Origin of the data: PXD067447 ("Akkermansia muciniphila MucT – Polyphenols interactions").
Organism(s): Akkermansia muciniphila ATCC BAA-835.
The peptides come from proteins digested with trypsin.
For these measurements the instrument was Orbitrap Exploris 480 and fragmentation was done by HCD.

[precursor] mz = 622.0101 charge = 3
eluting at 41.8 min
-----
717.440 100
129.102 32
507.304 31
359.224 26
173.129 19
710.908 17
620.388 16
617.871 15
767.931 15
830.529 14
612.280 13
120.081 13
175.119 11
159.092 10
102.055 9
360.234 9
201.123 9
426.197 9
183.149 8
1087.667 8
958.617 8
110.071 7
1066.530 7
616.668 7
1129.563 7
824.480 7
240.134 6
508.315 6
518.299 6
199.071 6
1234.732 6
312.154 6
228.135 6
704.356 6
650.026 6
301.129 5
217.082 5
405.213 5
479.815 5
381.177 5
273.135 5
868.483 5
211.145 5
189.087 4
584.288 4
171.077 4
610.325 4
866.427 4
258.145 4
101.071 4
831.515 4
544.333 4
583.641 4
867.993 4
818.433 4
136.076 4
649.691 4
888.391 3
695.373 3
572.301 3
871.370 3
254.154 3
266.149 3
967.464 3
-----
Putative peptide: ESLNWFEKLPLFGKR
Confidence in the match: 99%
Elemental formula: C89H134N22O22
Calculated monoisotopic mass: 1863.0043 Da
Error: +2.2 ppm
Explained intensity: 77%
Bonds covered: 13 of 14
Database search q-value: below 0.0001
Source protein: uroporphyrinogen-III C-methyltransferase (Amuc_0896, B2UQJ4)
Position in protein: 242-256
Taxon: Akkermansia muciniphila
Order taken from the database: G13-K14
What each peak is: [(717.440, "y6"), (507.304, "y4"), (359.224, "y6(2+)"), (173.129, "int(SL-CO)"), (710.908, "y11(2+)"), (620.388, "y5"), (617.871, "y10(2+)"), (767.931, "y12(2+)"), (830.529, "y7"), (612.280, "b5-H2O"), (120.081, "imm. F"), (175.119, "y1"), (159.092, "imm. W"), (102.055, "a1"), (360.234, "y3"), (201.123, "int(SL)"), (426.197, "b4-H2O"), (183.149, "int(LP-CO)"), (1087.667, "y9"), (958.617, "y8"), (1129.563, "b9-H2O"), (824.480, "y13(2+)"), (240.134, "int(EK-H2O)"), (518.299, "int(FEKL)"), (199.071, "b2-H2O"), (1234.732, "y10"), (312.154, "b3-H2O"), (228.135, "int(LN)"), (301.129, "int(NW)"), (217.082, "b2"), (405.213, "int(FEK)"), (479.815, "y8(2+)"), (273.135, "int(NW-CO)"), (211.145, "int(LP)"), (189.087, "a2"), (258.145, "int(EK)"), (544.333, "y9(2+)"), (867.993, "y14(2+)"), (888.391, "b7-H2O"), (254.154, "y4(2+)")]